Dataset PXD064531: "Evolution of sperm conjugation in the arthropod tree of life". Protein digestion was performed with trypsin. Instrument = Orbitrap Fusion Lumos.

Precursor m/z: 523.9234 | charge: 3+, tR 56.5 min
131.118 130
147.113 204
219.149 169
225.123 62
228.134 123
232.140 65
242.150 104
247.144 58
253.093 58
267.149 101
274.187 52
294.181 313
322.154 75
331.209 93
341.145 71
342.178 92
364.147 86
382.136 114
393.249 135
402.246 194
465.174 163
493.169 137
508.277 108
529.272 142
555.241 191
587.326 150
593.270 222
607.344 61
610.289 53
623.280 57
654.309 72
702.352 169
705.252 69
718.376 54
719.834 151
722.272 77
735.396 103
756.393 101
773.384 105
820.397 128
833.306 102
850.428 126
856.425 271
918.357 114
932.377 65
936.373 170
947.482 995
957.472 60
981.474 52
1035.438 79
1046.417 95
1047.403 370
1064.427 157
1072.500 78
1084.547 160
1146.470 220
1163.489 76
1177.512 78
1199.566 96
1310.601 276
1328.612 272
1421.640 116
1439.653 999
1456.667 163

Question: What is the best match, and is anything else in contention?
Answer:
1. LQEDHPDQVDVFK (confidence 0.99)

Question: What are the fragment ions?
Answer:
147.113 y1
294.181 y2
393.249 y3
508.277 y4
607.344 y5
735.396 y6
850.428 y7
947.482 y8
1084.547 y9
1199.566 y10
1328.612 y11
1456.667 y12
242.150 b2
623.280 b5
1177.512 b10
718.376 y6-17
1310.601 y11-18
1439.653 y12-17
719.834 y12-18^2+
225.123 b2-17
219.149 internal VF-28
228.134 internal QV
247.144 internal VF
253.093 internal DH
341.145 internal PDQ
382.136 internal EDH
465.174 internal DHPD
555.241 internal PDQVD
654.309 internal PDQVDV

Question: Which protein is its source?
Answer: Translationally-controlled tumor protein homolog (g.12100, A0A1B6F2F2, Cuerna arida), residues 101 to 113.

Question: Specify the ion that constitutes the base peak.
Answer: It is y12-17 at m/z 1439.653: the last 12 residues (QEDHPDQVDVFK), charge 1+ after loss of ammonia.